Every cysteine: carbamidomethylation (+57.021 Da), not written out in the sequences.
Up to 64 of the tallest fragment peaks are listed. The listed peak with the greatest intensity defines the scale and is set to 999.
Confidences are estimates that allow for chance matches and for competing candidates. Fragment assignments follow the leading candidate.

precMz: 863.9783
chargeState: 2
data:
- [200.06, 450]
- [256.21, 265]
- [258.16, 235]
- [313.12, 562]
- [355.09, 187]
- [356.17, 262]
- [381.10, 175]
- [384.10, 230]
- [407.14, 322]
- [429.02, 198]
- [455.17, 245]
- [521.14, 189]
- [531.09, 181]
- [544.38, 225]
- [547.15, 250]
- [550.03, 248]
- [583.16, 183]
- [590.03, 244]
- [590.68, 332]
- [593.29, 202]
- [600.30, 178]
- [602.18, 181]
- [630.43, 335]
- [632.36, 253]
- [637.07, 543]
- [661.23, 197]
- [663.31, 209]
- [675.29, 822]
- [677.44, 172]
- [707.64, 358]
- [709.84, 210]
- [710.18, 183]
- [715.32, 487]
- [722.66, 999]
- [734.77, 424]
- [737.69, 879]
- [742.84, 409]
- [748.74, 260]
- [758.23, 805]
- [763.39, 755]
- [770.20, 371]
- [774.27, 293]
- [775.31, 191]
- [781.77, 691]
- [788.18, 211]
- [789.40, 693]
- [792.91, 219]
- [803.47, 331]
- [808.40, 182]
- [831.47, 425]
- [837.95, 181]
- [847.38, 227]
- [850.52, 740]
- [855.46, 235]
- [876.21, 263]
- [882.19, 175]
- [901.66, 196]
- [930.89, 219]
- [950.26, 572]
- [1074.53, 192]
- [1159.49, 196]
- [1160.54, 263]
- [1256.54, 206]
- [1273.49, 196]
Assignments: 407.14 [y3] | 521.14 [y4] | 675.29 [y6] | 803.47 [y7] | 1159.49 [y10] | 637.07 [y11^2+] | 200.06 [b2] | 313.12 [b3] | 384.10 [b4] | 455.17 [b5] | 808.40 [b8-NH3] | 356.17 [a4]
Putative peptide: AQLAAIEQVKPGNPYK
P(correct): 99%
Mods: none | Calculated mass: 1725.9414 Da | Share of listed intensity explained: 20% | Bond coverage: 9 of 15 | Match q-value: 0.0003 | Source protein: Xaa-Pro aminopeptidase (Tery_4599, Q10VZ9) | Location: 292-307 | Measured neutral mass: 1725.942 Da

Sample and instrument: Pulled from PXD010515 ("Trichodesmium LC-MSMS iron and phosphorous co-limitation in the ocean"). In terms of species, the sample is from Trichodesmium erythraeum IMS101. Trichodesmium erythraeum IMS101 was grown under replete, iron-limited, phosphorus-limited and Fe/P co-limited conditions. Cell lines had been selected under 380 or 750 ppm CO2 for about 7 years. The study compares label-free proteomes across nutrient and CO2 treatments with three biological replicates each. Conditions of this sample: strain: IMS101. The protease here was trypsin. For these measurements the instrument was Orbitrap Fusion. Fragment tolerance: 0.5 m/z.